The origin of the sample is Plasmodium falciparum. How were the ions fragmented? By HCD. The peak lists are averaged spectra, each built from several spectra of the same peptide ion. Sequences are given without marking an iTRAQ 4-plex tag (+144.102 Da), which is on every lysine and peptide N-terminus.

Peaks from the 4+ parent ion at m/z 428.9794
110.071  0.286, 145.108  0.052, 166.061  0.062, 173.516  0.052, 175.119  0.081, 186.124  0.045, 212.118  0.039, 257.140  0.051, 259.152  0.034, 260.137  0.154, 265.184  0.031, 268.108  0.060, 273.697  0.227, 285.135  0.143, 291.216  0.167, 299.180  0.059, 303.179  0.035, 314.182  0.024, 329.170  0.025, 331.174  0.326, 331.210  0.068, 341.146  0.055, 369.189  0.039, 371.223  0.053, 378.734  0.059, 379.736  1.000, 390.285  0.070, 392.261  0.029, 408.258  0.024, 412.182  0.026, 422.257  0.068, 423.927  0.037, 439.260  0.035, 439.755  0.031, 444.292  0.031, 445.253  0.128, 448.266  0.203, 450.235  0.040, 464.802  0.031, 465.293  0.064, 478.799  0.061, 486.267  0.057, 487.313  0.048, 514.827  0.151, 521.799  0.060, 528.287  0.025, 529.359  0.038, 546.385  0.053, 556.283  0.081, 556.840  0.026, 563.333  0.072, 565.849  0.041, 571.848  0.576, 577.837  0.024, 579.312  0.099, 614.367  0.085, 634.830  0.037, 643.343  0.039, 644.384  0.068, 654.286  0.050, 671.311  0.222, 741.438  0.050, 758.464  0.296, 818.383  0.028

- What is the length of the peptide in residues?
  It contains 12 residues.

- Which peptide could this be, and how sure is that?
  DAPQDFHPDRVK (prob. 0.99)

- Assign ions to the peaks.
  110.07 is imm H, 145.11 is cleaved tag, 257.14 is internal FH-CO, 260.14 is b1, 265.18 is y3-NH3++, 273.70 is y3++, 285.14 is internal FH, 291.22 is y1, 299.18 is y6+++, 303.18 is a2, 331.17 is b2, 331.21 is y4++, 341.15 is internal PQD, 369.19 is internal PDR, 371.22 is y5-NH3++, 379.74 is y5++, 390.29 is y2, 412.18 is internal APQD, 439.26 is y6-H2O++, 439.76 is y6-NH3++, 448.27 is y6++, 521.80 is y7++, 528.29 is a4, 529.36 is y3-NH3, 546.39 is y3, 556.28 is b4, 579.31 is y8++, 634.83 is y9-NH3++, 643.34 is y9++, 644.38 is y4-NH3, 654.29 is b5-NH3, 671.31 is b5, 741.44 is y5-NH3, 758.46 is y5, 818.38 is b6